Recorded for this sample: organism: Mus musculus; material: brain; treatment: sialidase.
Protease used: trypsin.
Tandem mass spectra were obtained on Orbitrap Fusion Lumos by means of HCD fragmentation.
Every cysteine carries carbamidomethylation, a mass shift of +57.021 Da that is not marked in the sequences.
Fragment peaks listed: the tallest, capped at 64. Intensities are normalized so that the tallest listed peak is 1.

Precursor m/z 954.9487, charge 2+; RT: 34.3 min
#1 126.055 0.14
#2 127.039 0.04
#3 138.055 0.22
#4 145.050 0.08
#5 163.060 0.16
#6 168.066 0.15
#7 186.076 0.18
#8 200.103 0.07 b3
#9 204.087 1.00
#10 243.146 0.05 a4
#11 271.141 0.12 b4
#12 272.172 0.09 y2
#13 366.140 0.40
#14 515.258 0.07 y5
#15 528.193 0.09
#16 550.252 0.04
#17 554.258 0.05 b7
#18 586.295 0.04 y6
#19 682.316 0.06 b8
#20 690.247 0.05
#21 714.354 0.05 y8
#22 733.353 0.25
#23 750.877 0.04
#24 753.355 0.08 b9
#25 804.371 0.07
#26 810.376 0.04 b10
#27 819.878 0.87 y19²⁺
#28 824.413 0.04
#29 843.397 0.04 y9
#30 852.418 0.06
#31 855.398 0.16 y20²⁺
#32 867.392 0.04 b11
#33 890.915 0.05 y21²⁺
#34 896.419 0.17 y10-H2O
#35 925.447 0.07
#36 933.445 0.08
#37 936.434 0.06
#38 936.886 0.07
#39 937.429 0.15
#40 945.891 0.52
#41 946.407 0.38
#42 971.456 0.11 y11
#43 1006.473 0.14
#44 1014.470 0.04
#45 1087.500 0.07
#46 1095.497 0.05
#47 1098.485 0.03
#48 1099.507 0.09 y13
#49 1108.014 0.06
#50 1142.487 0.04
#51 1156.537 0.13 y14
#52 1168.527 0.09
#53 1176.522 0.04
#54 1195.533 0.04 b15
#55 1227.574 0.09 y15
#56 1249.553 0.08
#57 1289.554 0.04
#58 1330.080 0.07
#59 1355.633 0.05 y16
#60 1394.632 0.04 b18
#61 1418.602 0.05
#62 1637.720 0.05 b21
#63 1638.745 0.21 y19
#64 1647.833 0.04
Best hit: GAAAPGEQAGGAGAEGAAGGEPR - 0.99
Formula: C76H121N27O31 | Backbone bonds with an ion: 14 of 22 | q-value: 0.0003 | Specificity: one end was not made by the enzyme | Residues the ladder does not order: G1-A2, P5-E7, G13-A14, G16-A17, G19-E21, P22-R23